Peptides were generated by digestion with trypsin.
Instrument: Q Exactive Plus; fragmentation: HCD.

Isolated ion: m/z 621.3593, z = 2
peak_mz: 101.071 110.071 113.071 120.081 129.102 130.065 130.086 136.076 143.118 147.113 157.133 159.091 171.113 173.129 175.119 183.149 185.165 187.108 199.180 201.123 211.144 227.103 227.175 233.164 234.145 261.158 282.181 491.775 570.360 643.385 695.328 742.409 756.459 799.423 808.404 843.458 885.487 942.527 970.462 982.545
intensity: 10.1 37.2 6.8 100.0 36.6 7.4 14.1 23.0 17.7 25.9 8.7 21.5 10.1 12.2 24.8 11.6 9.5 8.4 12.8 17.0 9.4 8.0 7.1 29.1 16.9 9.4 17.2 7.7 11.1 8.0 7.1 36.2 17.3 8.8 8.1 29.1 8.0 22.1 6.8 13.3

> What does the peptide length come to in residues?
It has 11 residues.

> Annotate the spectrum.
175.119 = y1 +R, 742.409 = y6, 843.458 = y7 +T, 942.527 = y8 +V, 187.108 = b2 +VS, 282.181 = b3-H2O

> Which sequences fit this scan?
{"VSIVTPEDILR": "high, 99%"}

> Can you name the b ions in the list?
b2.

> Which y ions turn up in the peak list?
y1, y6, y7 and y8.

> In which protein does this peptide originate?
Ubiquitin carboxyl-terminal hydrolase 14 (USP14, P54578), residues 455 to 465.

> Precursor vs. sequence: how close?
By calculation the m/z is 621.3586, which means an error of +1.1 ppm.